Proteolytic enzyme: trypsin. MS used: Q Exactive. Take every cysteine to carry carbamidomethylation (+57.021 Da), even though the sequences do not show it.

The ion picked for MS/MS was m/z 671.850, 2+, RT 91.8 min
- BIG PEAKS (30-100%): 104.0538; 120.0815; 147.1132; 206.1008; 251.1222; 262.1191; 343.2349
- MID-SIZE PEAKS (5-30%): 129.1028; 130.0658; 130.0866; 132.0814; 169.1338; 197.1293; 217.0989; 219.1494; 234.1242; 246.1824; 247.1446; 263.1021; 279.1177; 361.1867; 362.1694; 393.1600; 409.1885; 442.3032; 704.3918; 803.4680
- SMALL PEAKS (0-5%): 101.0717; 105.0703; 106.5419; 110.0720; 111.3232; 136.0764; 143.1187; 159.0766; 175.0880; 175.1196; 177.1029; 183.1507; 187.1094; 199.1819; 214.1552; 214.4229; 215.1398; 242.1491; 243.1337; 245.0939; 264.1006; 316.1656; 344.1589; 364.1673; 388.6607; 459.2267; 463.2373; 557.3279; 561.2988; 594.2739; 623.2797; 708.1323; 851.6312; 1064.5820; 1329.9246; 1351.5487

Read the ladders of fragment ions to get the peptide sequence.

From precursor m/z 671.850 and charge 2+, the neutral mass comes to 1341.685 Da.

y ions, from the C-terminus, starting at water plus a proton (19.018):
y1 147.1132: +128.0954 = K
y2 246.1824: +99.0692 = V
y3 343.2349: +97.0525 = P
y4 442.3032: +99.0683 = V
y5 557.3279: +115.0247 = D
y7 803.4680: +246.1401 = possibly F + V (order not shown)
y9 1064.5820: +261.1140 = possibly F + N (order not shown)
Mass difference, last y ion to MH+: 278.11 = possibly F + M (order not shown)

b series, N-terminal end first, starting from the mass of a proton (1.007):
b2 279.1177: +278.1104 = possibly F + M (order not shown)
b3 393.1600: +114.0423 = N

Given the precursor mass, the b ion at 393.1600 and the y ion at 803.4680 break bonds that are 147.07 apart: F

The steps fix [278.1104 Da]NF[246.1401 Da]DVPVK, where a mass stands for residues that they leave open.

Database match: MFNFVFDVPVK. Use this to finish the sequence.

MF accounts for the 278.1104 gap (calc. 278.109).
VF accounts for the 246.1401 gap (calc. 246.137).
The whole peptide comes to 1341.679 Da, against 1341.685 measured.

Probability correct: 0.99
Interpreted peaks:
147.1132 → y1
246.1824 → y2
343.2349 → y3
442.3032 → y4
557.3279 → y5
803.4680 → y7
1064.5820 → y9
279.1177 → b2
393.1600 → b3
129.1028 → y1-H2O
130.0866 → y1-NH3
251.1222 → a2
169.1338 → int VP-CO
197.1293 → int VP
219.1494 → int FV-CO
234.1242 → int FN-CO
247.1446 → int FV
262.1191 → int FN
263.1021 → int FD
361.1867 → int NFV
362.1694 → int VFD
409.1885 → int FNF
459.2267 → int FDVP
104.0538 → immonium M
120.0815 → immonium F